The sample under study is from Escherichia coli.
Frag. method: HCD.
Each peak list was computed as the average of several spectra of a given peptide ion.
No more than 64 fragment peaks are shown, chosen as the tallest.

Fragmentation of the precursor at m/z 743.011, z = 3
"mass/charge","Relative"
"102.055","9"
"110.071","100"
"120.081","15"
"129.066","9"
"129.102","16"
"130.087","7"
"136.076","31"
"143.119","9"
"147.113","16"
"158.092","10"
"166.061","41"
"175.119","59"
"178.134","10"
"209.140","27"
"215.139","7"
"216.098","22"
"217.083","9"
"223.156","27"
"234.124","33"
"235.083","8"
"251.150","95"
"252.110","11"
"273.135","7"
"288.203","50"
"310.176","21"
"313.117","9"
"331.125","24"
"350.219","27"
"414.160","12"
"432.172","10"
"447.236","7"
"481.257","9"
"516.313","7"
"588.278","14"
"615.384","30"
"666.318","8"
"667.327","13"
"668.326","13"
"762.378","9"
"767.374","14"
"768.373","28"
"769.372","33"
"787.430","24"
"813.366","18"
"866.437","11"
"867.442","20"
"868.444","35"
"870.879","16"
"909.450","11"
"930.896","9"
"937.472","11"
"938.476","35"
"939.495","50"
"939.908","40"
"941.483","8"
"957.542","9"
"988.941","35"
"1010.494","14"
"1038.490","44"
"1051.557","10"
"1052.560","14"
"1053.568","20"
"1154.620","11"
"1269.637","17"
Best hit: LHVHDENNEC[+57.0215]GIGDVVEIR and a sodium ion in place of a proton (+21.982 Da), position not fixed by the fragments (confidence 0.99)
Protein: Small ribosomal subunit protein uS17 (rpsQ, P0AG63); Taxon: Escherichia coli
What each peak is:
* 110.071 = immonium H
* 251.150 = b2
* 175.119 = y1
* 288.203 = y2
* 988.941 = y17 2+
* 615.384 = y5
* 223.156 = a2
* 350.219 = b3
* 787.430 = y7
* 813.366 = y14 2+
* 870.879 = y15 2+
* 158.092 = y1-NH3
* 957.542 = y9
* 102.055 = immonium E
* 930.896 = y16-NH3 2+
* 516.313 = y4